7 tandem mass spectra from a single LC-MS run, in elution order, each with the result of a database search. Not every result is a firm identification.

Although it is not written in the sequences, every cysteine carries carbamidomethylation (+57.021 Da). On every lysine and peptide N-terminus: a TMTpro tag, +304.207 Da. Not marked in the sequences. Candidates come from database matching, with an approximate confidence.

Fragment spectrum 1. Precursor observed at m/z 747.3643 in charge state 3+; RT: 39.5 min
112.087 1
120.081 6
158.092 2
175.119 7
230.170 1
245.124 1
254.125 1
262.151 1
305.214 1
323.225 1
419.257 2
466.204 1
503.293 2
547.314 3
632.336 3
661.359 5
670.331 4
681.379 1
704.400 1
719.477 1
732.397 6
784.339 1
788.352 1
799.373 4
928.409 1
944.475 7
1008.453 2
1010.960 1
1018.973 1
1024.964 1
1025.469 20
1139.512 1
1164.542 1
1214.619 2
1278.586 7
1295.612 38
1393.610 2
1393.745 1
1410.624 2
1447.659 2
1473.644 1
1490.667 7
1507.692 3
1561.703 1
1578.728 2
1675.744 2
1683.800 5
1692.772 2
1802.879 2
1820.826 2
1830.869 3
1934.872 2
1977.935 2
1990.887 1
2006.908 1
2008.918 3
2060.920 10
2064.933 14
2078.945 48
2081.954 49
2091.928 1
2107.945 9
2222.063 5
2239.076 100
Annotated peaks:
175.119 → y1
262.151 → y2
670.331 → y5
799.373 → y6
928.409 → y7
1025.469 → y8
1295.612 → y10
1507.692 → y12
1578.728 → y13
1692.772 → y14
1820.826 → y15
419.257 → b1
547.314 → b2
661.359 → b3
732.397 → b4
944.475 → b6
1214.619 → b8
1683.800 → b12
1830.869 → b13
1977.935 → b14
158.092 → y1-NH3
245.124 → y2-NH3
1164.542 → y9-NH3
1278.586 → y10-NH3
1393.610 → y11-NH3
1490.667 → y12-NH3
1561.703 → y13-NH3
1675.744 → y14-NH3
704.400 → a4
1802.879 → a13
2239.076 → p
112.087 → R-NH3 immonium
120.081 → F immonium
305.214 → cleaved tag
Putative peptide: NQNAPDNRPEENFFSR with an M+1 precursor
Estimated probability: 0.99
Stretches of unproven order: P5-D6, N7-R8

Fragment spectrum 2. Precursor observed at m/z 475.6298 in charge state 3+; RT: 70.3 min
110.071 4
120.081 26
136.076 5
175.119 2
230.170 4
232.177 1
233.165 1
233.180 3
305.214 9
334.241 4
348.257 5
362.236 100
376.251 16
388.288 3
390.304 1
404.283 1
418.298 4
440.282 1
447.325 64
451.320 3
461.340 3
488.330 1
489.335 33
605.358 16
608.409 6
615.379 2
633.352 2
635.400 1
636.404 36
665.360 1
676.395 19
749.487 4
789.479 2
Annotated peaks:
451.320 → y1
605.358 → y3
676.395 → y4
789.479 → y5
376.251 → b1
489.335 → b2
636.404 → b3
749.487 → b4
348.257 → a1
461.340 → a2
608.409 → a3
120.081 → F immonium
305.214 → cleaved tag
Putative peptide: AIFLAD[Dehydrated]GK
Estimated probability: 0.90
Stretches of unproven order: D6-G7

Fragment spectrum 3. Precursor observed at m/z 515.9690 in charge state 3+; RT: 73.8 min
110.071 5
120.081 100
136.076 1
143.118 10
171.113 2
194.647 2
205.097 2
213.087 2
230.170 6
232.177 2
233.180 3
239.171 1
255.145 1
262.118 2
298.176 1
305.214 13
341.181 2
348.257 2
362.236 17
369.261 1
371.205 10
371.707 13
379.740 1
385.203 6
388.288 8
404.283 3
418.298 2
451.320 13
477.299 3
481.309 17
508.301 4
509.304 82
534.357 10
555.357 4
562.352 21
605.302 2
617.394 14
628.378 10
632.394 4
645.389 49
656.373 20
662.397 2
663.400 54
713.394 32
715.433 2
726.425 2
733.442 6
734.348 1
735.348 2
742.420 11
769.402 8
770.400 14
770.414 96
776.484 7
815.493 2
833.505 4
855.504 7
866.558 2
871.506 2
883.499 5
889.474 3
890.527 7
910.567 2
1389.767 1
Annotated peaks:
451.320 → y1
534.357 → y2
663.400 → y3
776.484 → y4
833.505 → y5
890.527 → y6
362.236 → b1
509.304 → b2
656.373 → b3
713.394 → b4
770.414 → b5
883.499 → b6
645.389 → y3-H2O
379.740 → y4-H2O^2+
815.493 → y5-H2O
481.309 → a2
628.378 → a3
742.420 → a5
855.504 → a6
143.118 → internal-GL-CO
171.113 → internal-GL
205.097 → internal-FG
213.087 → internal-ET[Dehydrated]
262.118 → internal-FGG
120.081 → F immonium
305.214 → cleaved tag
Putative peptide: GFFGGLET[Dehydrated]K
Estimated probability: 0.80
Competing matches: GFFGGLE[Dehydrated]TK [0.10]
Too few site-determining ions to place the modification firmly.

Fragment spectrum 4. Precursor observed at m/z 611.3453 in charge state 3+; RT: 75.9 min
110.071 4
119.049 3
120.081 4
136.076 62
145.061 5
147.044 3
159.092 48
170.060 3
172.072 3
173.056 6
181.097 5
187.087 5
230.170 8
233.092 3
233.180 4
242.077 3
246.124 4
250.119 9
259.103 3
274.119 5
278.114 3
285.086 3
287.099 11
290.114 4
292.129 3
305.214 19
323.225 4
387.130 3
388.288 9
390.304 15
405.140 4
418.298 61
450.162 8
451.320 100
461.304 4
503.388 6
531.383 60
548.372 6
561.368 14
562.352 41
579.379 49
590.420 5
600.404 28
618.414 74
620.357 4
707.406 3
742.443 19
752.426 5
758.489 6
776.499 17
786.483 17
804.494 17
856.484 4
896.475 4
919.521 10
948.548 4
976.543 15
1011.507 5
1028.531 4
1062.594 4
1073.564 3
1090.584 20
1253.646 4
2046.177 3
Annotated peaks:
451.320 → y1
579.379 → y2
742.443 → y3
856.484 → y4
1028.531 → y6
418.298 → b1
531.383 → b2
618.414 → b3
804.494 → b4
919.521 → b5
976.543 → b6
1090.584 → b7
1253.646 → b8
561.368 → y2-H2O
562.352 → y2-NH3
896.475 → y5-NH3
1011.507 → y6-NH3
600.404 → b3-H2O
786.483 → b4-H2O
1073.564 → b7-NH3
390.304 → a1
503.388 → a2
590.420 → a3
776.499 → a4
948.548 → a6
1062.594 → a7
145.061 → internal-N[Deamidated]G-CO
172.072 → internal-GN
173.056 → internal-N[Deamidated]G
246.124 → internal-SW-CO
250.119 → internal-NY-CO
274.119 → internal-SW
278.114 → internal-NY
287.099 → internal-N[Deamidated]GN
292.129 → internal-YQ
450.162 → internal-N[Deamidated]GNY
136.076 → Y immonium
159.092 → W immonium
305.214 → cleaved tag
Putative peptide: LISWN[Deamidated]GNYQK
Estimated probability: 0.99
Stretches of unproven order: none

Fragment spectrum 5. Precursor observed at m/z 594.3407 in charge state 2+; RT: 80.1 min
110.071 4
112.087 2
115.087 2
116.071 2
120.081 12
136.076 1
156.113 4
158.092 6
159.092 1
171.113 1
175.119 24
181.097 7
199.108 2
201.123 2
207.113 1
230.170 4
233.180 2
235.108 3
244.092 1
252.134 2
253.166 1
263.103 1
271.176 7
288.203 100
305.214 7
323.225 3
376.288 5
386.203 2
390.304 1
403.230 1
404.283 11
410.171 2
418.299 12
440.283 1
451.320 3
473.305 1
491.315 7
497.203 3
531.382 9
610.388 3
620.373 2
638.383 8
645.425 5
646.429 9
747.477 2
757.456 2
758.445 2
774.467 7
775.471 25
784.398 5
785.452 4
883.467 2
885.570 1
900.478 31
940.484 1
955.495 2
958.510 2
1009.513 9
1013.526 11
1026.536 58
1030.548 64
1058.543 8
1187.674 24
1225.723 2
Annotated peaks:
175.119 → y1
288.203 → y2
403.230 → y3
784.398 → y6
404.283 → b1
491.315 → b2
638.383 → b3
785.452 → b4
900.478 → b5
158.092 → y1-NH3
271.176 → y2-NH3
386.203 → y3-NH3
473.305 → b2-H2O
620.373 → b3-H2O
376.288 → a1
610.388 → a3
757.456 → a4
1187.674 → p
207.113 → internal-SF-CO
235.108 → internal-SF
263.103 → internal-FD
410.171 → internal-FFD
497.203 → internal-SFFD
112.087 → R-NH3 immonium
120.081 → F immonium
305.214 → cleaved tag
Putative peptide: VSFFDLR
Estimated probability: 0.99
Specificity: one end was not made by the enzyme | Stretches of unproven order: none

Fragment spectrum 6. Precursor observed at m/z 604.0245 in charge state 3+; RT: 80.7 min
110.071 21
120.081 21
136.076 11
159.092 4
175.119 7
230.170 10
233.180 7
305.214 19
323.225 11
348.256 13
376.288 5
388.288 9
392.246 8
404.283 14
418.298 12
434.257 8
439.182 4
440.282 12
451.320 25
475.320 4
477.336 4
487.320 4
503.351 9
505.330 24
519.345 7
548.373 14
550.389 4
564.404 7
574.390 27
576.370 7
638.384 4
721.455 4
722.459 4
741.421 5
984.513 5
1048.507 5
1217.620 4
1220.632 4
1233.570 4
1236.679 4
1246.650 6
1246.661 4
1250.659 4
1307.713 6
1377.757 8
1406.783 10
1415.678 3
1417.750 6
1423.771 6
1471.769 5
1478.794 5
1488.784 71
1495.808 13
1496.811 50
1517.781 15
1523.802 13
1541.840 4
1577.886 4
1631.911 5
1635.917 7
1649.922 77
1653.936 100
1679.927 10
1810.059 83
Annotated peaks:
451.320 → y1
564.404 → y2
1236.679 → y8
1307.713 → y9
1406.783 → y10
404.283 → b1
503.351 → b2
574.390 → b3
721.455 → b4
1246.661 → b9
376.288 → a1
1810.059 → p
120.081 → F immonium
305.214 → cleaved tag
Putative peptide: VVAFSSVTELK, carrying a sodium ion in place of a proton (+21.982 Da) at an undetermined site
Estimated probability: 0.90

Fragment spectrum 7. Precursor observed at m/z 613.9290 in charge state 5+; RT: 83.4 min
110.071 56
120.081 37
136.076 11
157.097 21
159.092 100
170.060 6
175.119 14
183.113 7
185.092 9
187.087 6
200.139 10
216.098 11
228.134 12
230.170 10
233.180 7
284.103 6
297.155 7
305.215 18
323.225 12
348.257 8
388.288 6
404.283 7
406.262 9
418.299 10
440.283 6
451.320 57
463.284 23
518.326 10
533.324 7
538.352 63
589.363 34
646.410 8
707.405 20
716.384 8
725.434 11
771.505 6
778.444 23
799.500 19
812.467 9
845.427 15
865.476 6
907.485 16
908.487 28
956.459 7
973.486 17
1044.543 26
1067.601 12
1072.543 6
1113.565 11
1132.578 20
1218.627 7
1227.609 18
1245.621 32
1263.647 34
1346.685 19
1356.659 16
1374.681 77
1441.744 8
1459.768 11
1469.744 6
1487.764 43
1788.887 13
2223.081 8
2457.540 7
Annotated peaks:
451.320 → y1
538.352 → y2
406.262 → b1
463.284 → b2
707.405 → b4
778.444 → b5
907.485 → b6
1044.543 → b7
1245.621 → b9
1113.565 → b8-H2O
1227.609 → b9-H2O
1356.659 → b10-NH3
1469.744 → b11-NH3
157.097 → internal-PS-CO
185.092 → internal-PS
200.139 → internal-NI-CO
228.134 → internal-NI
110.071 → H immonium
120.081 → F immonium
159.092 → W immonium
305.215 → cleaved tag
908.487 → b6 isotope
Putative peptide: TGPFAEHSNQLWNISAVPSWSK with an M+1 precursor
Estimated probability: 0.85
Competing matches: something else [0.15]
Stretches of unproven order: P3-F4, S8-N9, Q10-W20

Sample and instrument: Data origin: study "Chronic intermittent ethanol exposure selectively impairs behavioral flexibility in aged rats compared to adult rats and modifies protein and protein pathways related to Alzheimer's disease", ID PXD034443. Sample species: Rattus norvegicus. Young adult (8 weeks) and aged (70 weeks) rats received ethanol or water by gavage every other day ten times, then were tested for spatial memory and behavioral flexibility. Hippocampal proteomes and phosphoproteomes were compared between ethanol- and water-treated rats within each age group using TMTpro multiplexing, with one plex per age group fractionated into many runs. Peptides were generated by digestion with trypsin. Data acquired on Q Exactive HF.